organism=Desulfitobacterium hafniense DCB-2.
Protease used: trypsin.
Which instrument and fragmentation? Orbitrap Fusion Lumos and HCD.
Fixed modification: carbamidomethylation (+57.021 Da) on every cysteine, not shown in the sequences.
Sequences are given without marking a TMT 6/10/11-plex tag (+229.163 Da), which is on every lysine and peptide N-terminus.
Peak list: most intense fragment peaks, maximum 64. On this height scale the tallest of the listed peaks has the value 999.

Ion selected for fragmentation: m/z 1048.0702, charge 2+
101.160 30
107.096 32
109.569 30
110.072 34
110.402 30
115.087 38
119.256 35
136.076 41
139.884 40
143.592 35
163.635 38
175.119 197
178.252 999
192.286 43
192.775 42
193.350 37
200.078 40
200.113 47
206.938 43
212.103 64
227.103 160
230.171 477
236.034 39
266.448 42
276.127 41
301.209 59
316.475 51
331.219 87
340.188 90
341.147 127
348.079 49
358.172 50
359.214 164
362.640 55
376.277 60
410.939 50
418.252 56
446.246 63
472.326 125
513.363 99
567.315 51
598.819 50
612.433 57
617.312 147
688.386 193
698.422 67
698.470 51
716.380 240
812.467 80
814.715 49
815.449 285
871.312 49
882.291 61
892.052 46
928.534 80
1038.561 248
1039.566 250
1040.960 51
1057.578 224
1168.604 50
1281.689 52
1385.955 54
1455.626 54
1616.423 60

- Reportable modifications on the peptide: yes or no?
  No, none.

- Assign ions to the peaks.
  175.119 -> y1, 472.326 -> y4, 698.422 -> y6, 812.467 -> y7, 1038.561 -> y9, 359.214 -> b1, 446.246 -> b2, 617.312 -> b5, 716.380 -> b6, 815.449 -> b7, 928.534 -> b8, 1057.578 -> b9, 331.219 -> a1, 418.252 -> a2, 688.386 -> a6, 1039.566 -> precursor-NH3++, 340.188 -> internal LEP, 341.147 -> internal PEN, 230.171 -> intact tag

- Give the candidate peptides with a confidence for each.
  ESGGGVVLEPENPELLAR, probability 99%

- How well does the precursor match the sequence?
  Taking 1048.0653 as the calculated m/z, the error equals +4.7 ppm.

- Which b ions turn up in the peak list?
  b1, b2, b5, b6, b7, b8 and b9.

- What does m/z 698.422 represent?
  The peak at m/z 698.422 comes from y6, that is, the last 6 residues (PELLAR), charge 1+.

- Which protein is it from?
  Glycosyl transferase group 1 (Dhaf_4499, B8FWK2), residues 344 to 361.